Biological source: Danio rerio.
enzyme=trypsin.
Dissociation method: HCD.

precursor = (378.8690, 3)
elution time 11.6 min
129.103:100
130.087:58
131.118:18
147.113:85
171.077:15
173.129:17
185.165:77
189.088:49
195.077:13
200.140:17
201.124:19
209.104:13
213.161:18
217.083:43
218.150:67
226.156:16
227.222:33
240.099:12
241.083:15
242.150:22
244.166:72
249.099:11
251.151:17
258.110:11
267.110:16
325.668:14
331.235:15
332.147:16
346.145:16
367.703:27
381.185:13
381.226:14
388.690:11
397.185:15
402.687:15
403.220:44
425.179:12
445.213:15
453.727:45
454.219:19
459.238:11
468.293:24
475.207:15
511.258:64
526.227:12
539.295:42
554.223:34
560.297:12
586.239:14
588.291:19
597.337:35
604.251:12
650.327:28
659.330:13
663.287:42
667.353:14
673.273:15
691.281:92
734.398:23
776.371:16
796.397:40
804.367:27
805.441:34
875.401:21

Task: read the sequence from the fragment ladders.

The 3+ precursor at m/z 378.8690 corresponds to a neutral mass of 1133.585 Da.

y series, reading in from the C-terminus, initial value water plus a proton (19.018):
y1 147.113: +128.095 = K
y2 218.150: +71.037 = A
y3 331.235: +113.085 = L/I
y4 468.293: +137.058 = H
y5 597.337: +129.044 = E
y6 734.398: +137.061 = H
y7 805.441: +71.043 = A
From the last y ion to the intact peptide (MH+): 329.15 = an unresolved gap

b series from the N-terminal end, starting value H+ (1.007):
b2 201.124: +200.117 = a mass that would fit L/I + S, or T + V
b? 804.367: +603.243 = an unresolved gap
Delta (MH+ - H2O - last b): 312.21 = maybe R + R

The complement of y 805.441 lies 129.03 from b 201.124: E

Reading, N- to C-terminus: <gap 200.117>EAHEHLAK (unresolved stretches are given as masses). Mass does not tell L from I, so L stands for either.

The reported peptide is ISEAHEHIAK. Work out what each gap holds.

200.117 = IS (calculated 200.116)
Total: 1133.583 Da calculated, 1133.585 Da from the precursor.

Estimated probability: 99%
Identified fragments:
129.10,y1-H2O
130.09,y1-NH3
147.11,y1
173.13,a2
200.14,y2-H2O
201.12,b2
218.15,y2
331.24,y3
367.70,y6²⁺
402.69,b7²⁺
403.22,y7²⁺
425.18,internal SEAH
468.29,y4
475.21,internal AHEH
511.26,y9²⁺
597.34,y5
734.40,y6
776.37,a7
804.37,b7
805.44,y7
Likely co-fragmented peptide: VLQEQGTHPK, 3+, precursor 379.54. Ions: b2 213.16, y2 244.17, y3 381.23, y5 539.30, y6 667.35, y7 796.40